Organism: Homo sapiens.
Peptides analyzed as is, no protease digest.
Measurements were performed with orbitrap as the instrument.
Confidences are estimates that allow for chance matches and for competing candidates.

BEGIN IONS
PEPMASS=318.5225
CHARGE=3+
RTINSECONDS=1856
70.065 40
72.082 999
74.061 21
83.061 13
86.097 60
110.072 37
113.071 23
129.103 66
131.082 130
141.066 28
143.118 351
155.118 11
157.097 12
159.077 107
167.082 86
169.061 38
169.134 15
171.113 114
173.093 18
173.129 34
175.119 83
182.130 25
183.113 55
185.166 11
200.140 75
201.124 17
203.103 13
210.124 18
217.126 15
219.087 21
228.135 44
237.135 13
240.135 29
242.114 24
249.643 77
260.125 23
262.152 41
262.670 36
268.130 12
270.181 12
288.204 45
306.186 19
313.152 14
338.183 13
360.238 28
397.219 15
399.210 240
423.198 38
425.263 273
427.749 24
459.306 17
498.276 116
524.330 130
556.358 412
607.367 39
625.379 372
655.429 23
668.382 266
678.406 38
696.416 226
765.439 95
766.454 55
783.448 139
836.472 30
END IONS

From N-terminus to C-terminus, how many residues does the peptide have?
It contains 9 residues.

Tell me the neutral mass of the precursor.
952.546 Da, from (m/z − 1.00728) × 3.

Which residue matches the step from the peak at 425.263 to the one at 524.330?
Here the gap is 99.067, a match for valine (V) with its residue mass of 99.068.

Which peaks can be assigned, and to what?
immonium V = 72.082 | immonium T = 74.061 | immonium L/I = 86.097 | immonium H = 110.072 | int AS-CO = 131.082 | int AS-H2O = 141.066 | a2+ = 143.118 | int AS = 159.077 | b2+ = 171.113 | int AT = 173.093 | int TV-CO = 173.129 | y1+ = 175.119 | int TV-H2O = 183.113 | int TV = 201.124 | int VH = 237.135 | b3-H2O+ = 240.135 | int SAT-H2O = 242.114 | int SAT = 260.125 | y4++ = 262.670 | y2+ = 288.204 | int TVH = 338.183 | y3+ = 425.263 | y8++ = 427.749 | y4+ = 524.330 | y5-H2O+ = 607.367 | y5+ = 625.379 | y6-H2O+ = 678.406 | y6+ = 696.416 | y7-H2O+ = 765.439 | y7+ = 783.448 | y8-H2O+ = 836.472

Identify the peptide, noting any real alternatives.
VASATVHIR
Confidence in the match: 99%

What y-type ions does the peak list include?
y1, y2, y3, y4, y5, y6, y7 and y8.

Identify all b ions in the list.
b2.